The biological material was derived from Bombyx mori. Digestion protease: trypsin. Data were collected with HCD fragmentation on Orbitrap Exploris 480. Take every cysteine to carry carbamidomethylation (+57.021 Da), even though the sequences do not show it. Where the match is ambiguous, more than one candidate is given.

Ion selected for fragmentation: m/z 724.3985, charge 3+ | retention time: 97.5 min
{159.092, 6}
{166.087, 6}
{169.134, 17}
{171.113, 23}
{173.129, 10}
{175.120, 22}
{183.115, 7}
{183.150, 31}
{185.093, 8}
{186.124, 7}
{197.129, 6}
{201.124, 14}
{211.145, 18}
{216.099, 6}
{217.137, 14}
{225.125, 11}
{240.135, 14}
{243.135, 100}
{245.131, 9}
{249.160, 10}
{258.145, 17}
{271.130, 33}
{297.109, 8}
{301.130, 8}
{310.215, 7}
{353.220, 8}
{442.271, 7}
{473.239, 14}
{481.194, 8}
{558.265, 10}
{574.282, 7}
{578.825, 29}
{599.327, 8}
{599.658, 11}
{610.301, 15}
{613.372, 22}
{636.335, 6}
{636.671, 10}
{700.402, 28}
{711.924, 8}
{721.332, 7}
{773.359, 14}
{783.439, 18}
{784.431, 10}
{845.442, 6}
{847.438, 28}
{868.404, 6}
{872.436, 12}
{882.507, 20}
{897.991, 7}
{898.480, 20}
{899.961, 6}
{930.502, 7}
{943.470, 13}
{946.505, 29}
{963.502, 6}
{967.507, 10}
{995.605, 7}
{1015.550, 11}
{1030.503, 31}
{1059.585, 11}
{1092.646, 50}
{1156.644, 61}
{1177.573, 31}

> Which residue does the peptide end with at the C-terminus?
Residue: arginine (R).

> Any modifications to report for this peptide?
Yes. To report: oxidation on M15.

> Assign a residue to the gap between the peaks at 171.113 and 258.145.
For a gap of 87.032, the match is serine (S), with residue mass 87.032.

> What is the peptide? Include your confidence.
AVSLATTGTNVPIVM[Oxidation]SPVLER, 99%

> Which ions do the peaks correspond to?
1156.64 -> y10; 1092.65 -> y10-CH4SO; 946.51 -> y8; 578.83 -> y10 2+; 847.44 -> y7; 700.40 -> y6; 171.11 -> b2; 613.37 -> y5; 175.12 -> y1; 882.51 -> y8-CH4SO; 783.44 -> y7-CH4SO; 258.15 -> b3; 240.14 -> b3-H2O; 1059.59 -> y9; 1015.55 -> b11; 784.43 -> b9-H2O; 353.22 -> b4-H2O; 442.27 -> b5; 310.22 -> VPI internal

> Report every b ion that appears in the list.
b2, b3, b5 and b11.